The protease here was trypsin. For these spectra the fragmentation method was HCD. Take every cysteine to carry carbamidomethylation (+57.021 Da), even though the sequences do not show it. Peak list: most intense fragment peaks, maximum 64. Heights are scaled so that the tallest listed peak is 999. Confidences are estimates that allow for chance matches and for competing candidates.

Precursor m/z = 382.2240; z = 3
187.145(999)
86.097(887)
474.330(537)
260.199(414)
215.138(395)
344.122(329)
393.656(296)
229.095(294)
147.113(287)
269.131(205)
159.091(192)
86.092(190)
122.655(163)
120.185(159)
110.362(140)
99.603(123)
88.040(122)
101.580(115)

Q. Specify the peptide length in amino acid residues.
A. 10 residues in total.

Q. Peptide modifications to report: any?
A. No, none.

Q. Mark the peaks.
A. 147.113 is y(1), 260.199 is y(2), 187.145 is y(3) 2+, 474.330 is y(4), 215.138 is b(2), 229.095 is internal NN, 344.122 is internal NND, 86.097 is immonium L/I, 88.040 is immonium D

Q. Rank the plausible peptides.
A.
1) TINNDITLLK: 99%

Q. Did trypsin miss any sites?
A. Zero missed sites.

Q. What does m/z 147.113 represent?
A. Peak at m/z 147.113, assigned y(1): the last residue (K), charge 1+.

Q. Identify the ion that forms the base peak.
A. The annotation at m/z 187.145 is y(3) 2+, which stands for the last 3 residues (LLK), charge 2+.

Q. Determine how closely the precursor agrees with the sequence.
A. Theoretical m/z 382.2239; mass error +0.2 ppm.